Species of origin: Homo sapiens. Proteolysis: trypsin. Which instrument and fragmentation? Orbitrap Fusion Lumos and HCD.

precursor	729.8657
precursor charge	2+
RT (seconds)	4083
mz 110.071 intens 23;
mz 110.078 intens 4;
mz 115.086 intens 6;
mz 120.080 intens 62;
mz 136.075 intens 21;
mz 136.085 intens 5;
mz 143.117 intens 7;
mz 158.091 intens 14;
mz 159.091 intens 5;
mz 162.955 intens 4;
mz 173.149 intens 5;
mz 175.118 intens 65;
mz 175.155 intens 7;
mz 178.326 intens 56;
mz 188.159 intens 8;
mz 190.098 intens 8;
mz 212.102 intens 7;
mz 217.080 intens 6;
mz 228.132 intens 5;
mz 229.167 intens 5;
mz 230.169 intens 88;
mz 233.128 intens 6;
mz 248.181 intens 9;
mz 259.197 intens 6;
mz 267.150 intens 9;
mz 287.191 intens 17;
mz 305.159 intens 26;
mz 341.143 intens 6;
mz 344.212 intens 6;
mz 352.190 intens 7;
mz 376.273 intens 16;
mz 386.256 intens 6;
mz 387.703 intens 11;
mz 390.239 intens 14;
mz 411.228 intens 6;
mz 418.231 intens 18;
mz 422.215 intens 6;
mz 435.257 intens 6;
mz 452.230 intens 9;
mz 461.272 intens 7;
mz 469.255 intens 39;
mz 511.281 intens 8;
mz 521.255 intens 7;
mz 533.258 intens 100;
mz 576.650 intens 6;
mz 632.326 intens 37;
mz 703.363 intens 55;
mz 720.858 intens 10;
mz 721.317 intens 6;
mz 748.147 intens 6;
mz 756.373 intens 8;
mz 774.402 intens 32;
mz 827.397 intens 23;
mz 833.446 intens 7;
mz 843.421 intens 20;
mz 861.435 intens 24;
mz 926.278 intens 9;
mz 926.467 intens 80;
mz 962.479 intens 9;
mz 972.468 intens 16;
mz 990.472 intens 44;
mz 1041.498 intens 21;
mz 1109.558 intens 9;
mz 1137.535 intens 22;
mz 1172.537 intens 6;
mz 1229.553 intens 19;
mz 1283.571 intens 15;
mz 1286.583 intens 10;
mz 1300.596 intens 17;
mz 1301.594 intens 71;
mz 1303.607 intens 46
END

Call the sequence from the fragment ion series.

Neutral precursor mass: 1457.717 Da, from m/z 729.8657 at charge 2+.

The y series is read from the C-terminus and starts from water plus a proton (19.018):
y1 175.118: +156.100 = R
y3 469.255: +294.137 = possibly F + F
y(n) 756.373: +287.118 = a gap, perhaps T + W
y(n) 827.397: +71.024 = A
y(n) 926.467: +99.070 = V
y(n) 1041.498: +115.031 = D
y(n) 1172.537: +131.039 = M
Whole peptide (MH+) minus the last y ion: 286.19 = G with the terminal +229.16

b-ion series, N-terminus onward, starting at 1.007 (a proton):
b1 287.191: +286.184 = G with the terminal +229.16
b2 418.231: +131.040 = M
b3 533.258: +115.027 = D
b4 632.326: +99.068 = V
b5 703.363: +71.037 = A
b6 774.402: +71.039 = A
b7 861.435: +87.033 = S
b8 990.472: +129.037 = E
b9 1137.535: +147.063 = F
Final b -> MH+ less water: 303.18 = a gap, perhaps F + R

Between the cleavages of b 1137.535 and y 175.118, by the precursor mass: 147.08 = F

The sequence assigned to this spectrum is (+229.16)-GMDVAASEFFR, and its computed mass is 1457.718 Da.

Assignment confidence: 99%
Ion assignments:
- 175.12: y1
- 469.26: y3
- 756.37: y6
- 827.40: y7
- 926.47: y8
- 1041.50: y9
- 521.26: y9²⁺
- 1172.54: y10
- 287.19: b1
- 418.23: b2
- 533.26: b3
- 632.33: b4
- 703.36: b5
- 774.40: b6
- 861.44: b7
- 990.47: b8
- 1137.54: b9
- 158.09: y1-NH3
- 305.16: y2-NH3
- 452.23: y3-NH3
- 843.42: b7-H2O
- 972.47: b8-H2O
- 259.20: a1
- 390.24: a2
- 962.48: a8
- 720.86: precursor-H2O²⁺
- 217.08: SE internal
- 120.08: Imm-F
- 230.17: whole tag